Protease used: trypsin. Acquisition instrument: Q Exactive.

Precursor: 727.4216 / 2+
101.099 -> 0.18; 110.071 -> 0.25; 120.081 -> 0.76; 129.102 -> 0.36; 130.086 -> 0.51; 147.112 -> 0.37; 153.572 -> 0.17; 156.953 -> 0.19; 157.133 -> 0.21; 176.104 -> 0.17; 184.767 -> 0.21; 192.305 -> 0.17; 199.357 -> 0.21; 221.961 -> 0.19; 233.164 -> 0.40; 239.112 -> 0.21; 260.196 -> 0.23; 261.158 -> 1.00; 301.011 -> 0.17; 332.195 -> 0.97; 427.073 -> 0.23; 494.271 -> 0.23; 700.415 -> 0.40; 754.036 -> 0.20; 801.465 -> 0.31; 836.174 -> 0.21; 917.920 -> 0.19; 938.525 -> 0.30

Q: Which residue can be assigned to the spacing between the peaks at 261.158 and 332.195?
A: Gap of 71.037 observed, consistent with residue mass 71.037 for alanine (A).

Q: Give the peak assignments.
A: 147.112 -> y1 | 260.196 -> y2 | 700.415 -> y6 | 801.465 -> y7 | 938.525 -> y8 | 261.158 -> b2 | 332.195 -> b3 | 129.102 -> y1-18 | 130.086 -> y1-17 | 233.164 -> a2 | 239.112 -> internal-HT | 110.071 -> H immonium | 120.081 -> F immonium

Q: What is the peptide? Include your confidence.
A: LFALAHTPETLLK
P(correct): 99%
Could also be: none

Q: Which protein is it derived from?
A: Endonuclease III (nth, A0A0K2GJT8), residues 61 to 73.

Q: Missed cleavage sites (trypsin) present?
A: It has none.

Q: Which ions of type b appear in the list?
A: b2 and b3.